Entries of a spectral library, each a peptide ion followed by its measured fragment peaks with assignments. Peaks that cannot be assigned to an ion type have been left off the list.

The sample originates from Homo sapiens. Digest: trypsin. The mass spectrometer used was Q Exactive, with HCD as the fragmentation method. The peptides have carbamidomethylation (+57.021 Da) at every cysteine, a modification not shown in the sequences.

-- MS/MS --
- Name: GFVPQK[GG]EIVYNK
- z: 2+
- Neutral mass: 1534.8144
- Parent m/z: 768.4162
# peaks
120.08 : 11 <imm. F>
129.10 : 33 <y(1)-H2O>
130.09 : 13 <y(1)-NH3>
136.08 : 16 <imm. Y>
147.11 : 21 <y(1)>
177.10 : 50 <a(2)>
197.13 : 3 <internal VP>
198.12 : 7 <internal PQ-CO>
205.10 : 82 <b(2)>
226.12 : 30 <internal PQ>
243.15 : 5 <y(2)-H2O>
244.13 : 11 <y(2)-NH3>
261.16 : 33 <y(2)>
263.14 : 3 <internal VY>
278.11 : 5 <internal YN>
304.16 : 22 <b(3)>
406.21 : 2 <y(3)-H2O>
407.19 : 3 <y(3)-NH3>
424.22 : 27 <y(3)>
468.26 : 11 <internal PQK[GG]>
485.27 : 6 <internal K[GG]EI>
523.29 : 14 <y(4)>
559.31 : 2 <y(8)-H2O++>
568.31 : 5 <y(8)++>
584.34 : 7 <internal K[GG]EIV>
597.30 : 11 <internal PQK[GG]E>
607.83 : 2 <y(9)-H2O++>
608.32 : 6 <y(9)-NH3++>
616.84 : 100 <y(9)++>
636.38 : 6 <y(5)>
666.37 : 3 <y(10)++>
710.39 : 18 <internal PQK[GG]EI>
747.41 : 4 <y(6)-H2O>
765.42 : 8 <y(6)>
809.45 : 28 <internal PQK[GG]EIV>
1007.55 : 10 <y(7)>
1135.61 : 3 <y(8)>
1215.64 : 3 <y(9)-NH3>
1232.67 : 33 <y(9)>
Reliability: confident

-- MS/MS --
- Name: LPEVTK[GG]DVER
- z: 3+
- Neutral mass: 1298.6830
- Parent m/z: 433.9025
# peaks
102.06 : 28 <imm. E>
175.12 : 95 <y(1)>
183.15 : 23 <a(2)>
211.14 : 17 <b(2)>
304.16 : 55 <y(2)>
340.19 : 11 <b(3)>
403.23 : 63 <y(3)>
518.26 : 100 <y(4)>
593.81 : 18 <y(9)++>
760.40 : 11 <y(5)>
861.45 : 23 <y(6)>
960.52 : 16 <y(7)>
1089.56 : 8 <y(8)>
Reliability: confident